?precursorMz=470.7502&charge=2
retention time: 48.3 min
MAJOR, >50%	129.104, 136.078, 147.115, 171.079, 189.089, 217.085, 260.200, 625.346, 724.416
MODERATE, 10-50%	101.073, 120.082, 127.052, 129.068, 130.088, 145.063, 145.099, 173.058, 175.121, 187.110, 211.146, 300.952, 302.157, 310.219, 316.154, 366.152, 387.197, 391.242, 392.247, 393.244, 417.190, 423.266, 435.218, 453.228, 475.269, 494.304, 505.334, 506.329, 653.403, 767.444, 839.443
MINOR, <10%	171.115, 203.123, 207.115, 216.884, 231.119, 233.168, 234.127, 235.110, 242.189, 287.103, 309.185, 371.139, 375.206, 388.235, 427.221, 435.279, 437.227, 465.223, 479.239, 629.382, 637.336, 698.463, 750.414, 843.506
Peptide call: TDVMAYLK [0.99]
Modified residues: none
Precursor mass error: +13.1 ppm
Matched intensity: 56%
Backbone bonds with an ion: 7 of 7
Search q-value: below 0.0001
Neutral mass: 939.486 Da
Order taken from the database: none
Fragment assignments: 129.104 -> y1-H2O, 130.088 -> y1-NH3, 136.078 -> immonium Y, 147.115 -> y1, 189.089 -> a2, 203.123 -> int VM-CO, 207.115 -> int AY-CO, 217.085 -> b2, 231.119 -> int VM, 235.110 -> int AY, 242.189 -> y2-H2O, 260.200 -> y2, 302.157 -> int VMA, 316.154 -> b3, 366.152 -> int MAY, 423.266 -> y3, 465.223 -> int VMAY, 479.239 -> int MAYL, 494.304 -> y4, 625.346 -> y5, 724.416 -> y6, 839.443 -> y7

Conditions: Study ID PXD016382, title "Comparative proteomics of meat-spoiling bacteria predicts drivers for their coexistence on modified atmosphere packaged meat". Recorded for this sample: material: bacterial cells; medium: meat simulation medium; time: exponential growth phase. For digestion, trypsin was used. Instrument: Q Exactive HF-X, HCD.